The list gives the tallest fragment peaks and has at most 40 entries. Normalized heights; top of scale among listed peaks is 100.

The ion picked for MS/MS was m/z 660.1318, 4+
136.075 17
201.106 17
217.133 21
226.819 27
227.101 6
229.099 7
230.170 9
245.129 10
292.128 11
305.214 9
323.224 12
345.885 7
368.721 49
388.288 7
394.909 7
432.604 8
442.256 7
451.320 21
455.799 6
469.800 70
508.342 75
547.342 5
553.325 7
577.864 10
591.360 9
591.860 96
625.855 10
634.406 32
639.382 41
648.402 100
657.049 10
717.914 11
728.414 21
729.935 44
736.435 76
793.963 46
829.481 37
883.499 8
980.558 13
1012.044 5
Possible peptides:
1) (+304.21)-SNK(+304.21)PFIYQAPFPMGK(+304.21) (confidence 0.99)
Calculated mass: 2636.4970 Da | Mass error: +0.4 ppm | Matched intensity: 79% | Residues the ladder does not order: S1-K3, P4-F5
Ions assigned:
y1 451.320
y2 508.342
y3 639.382
y4 736.435
y4(2+) 368.721
y5 883.499
y5(2+) 442.256
y6 980.558
b3(2+) 469.800
b5(2+) 591.860
b6(2+) 648.402
b7(2+) 729.935
b8(2+) 793.963
b9(2+) 829.481
PM-CO internal 201.106
PF-CO internal 217.133
PM internal 229.099
PF internal 245.129
YQ internal 292.128
Imm-Y 136.075
whole tag 305.214

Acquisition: Protease for the digest: trypsin. The instrument in this experiment was Orbitrap Fusion Lumos.